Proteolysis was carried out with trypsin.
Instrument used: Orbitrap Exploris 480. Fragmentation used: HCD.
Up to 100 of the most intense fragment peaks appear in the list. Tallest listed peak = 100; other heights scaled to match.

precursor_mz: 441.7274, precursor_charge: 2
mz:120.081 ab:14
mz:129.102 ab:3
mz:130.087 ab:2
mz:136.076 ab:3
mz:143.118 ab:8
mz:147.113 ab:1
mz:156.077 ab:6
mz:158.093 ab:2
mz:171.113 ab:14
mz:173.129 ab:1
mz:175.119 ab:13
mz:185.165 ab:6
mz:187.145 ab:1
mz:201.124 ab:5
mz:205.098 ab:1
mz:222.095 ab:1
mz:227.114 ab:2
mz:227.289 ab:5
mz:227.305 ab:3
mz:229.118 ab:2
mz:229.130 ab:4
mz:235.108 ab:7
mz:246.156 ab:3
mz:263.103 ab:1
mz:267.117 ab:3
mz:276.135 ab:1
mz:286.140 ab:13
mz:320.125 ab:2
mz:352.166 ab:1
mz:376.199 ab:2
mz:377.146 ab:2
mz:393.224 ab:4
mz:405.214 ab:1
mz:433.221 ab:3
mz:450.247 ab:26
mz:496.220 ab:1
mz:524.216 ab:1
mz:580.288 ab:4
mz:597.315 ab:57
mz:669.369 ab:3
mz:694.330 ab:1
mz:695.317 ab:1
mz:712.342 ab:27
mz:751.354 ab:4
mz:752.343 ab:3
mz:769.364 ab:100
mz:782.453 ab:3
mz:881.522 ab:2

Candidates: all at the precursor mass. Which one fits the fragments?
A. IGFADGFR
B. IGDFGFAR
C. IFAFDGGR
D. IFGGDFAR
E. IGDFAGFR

Pick B, IGDFGFAR. For the b and y ions, the match counts are 4 for A, 9 for B, 3 for C, 4 for D and 7 for E.

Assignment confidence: firm
Peak labels: 120.081 immonium F, 143.118 a2, 158.093 y1-NH3, 171.113 b2, 175.119 y1, 205.098 int(FG), 229.130 y2-NH3, 235.108 int(DF-CO), 246.156 y2, 263.103 int(DF), 276.135 int(GFA), 286.140 b3, 320.125 int(GDF), 352.166 int(FGF), 376.199 y3-NH3, 377.146 int(GDFG), 393.224 y3, 450.247 y4, 580.288 y5-NH3, 597.315 y5, 694.330 y6-H2O, 695.317 y6-NH3, 712.342 y6, 751.354 y7-H2O, 752.343 y7-NH3, 769.364 y7